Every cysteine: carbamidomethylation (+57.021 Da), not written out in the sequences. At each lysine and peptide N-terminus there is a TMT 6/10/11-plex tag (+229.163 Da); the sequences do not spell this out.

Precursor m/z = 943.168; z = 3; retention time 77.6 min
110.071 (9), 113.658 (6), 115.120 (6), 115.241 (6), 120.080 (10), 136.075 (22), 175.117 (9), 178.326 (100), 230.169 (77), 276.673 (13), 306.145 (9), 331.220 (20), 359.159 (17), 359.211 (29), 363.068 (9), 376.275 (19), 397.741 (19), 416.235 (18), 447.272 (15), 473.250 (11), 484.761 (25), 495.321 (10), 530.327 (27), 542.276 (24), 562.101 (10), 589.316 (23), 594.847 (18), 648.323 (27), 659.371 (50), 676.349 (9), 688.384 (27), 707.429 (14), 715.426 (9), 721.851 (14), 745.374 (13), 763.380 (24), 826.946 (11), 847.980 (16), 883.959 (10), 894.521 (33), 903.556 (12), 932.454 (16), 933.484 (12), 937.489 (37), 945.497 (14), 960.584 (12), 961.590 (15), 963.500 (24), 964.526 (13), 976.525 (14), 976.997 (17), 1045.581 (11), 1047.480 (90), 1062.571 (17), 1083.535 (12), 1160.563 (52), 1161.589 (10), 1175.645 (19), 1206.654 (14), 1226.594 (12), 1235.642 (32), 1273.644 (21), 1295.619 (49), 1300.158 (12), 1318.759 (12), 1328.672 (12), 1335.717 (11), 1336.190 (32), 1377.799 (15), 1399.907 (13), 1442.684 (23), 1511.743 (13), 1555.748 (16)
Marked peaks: 376.275 is y1 +K; 707.429 is y4 +SPF; 960.584 is y6 +PR; 530.327 is y7(2+) +V; 594.847 is y8(2+) +E; 659.371 is y9(2+) +E; 976.525 is y15(2+); 1206.654 is y19(2+); 359.211 is b1 +E; 416.235 is b2 +G; 676.349 is b4 +PY; 763.380 is b5 +S; 963.500 is b7 +IS; 1062.571 is b8 +V; 1175.645 is b9 +L; 1226.594 is b20(2+); 745.374 is b5-H2O; 945.497 is b7-H2O; 331.220 is a1; 937.489 is precursor-NH3(3+); 120.080 is imm(F); 136.075 is imm(Y); 230.169 is whole tag
Assignment: EGPYSISVLYGDEEVPRSPFK [99%]
Mods: only the fixed ones; Chemical formula: C124[13C]8H201N27[15N]2O39; Calculated mass: 2826.4846 Da; Matched intensity: 34%; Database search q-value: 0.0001; Protein: Filamin-A (FLNA, P21333); Protein positions: 1516-1536; Precursor neutral mass: 2826.482 Da; Residues whose order the peaks leave open: P3-Y4, Y10-D12, P16-R17, S18-F20
Probably mixed in: TSGNVEDDLIIFPDDCEFKR, charge 3, m/z 943.48; its peaks: 175.117 is y1; 589.316 is b4; 688.384 is b5; 932.454 is b7; 1047.480 is b8; 1160.563 is b9; 1273.644 is b10; 1295.619 is y8; 1442.684 is y9

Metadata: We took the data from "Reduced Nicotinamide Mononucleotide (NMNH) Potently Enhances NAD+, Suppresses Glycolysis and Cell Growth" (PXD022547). The sample derives from Homo sapiens. The sample: material: cultured cells. The sample was digested using trypsin. The instrument was Orbitrap Fusion Lumos, and the fragmentation method was HCD.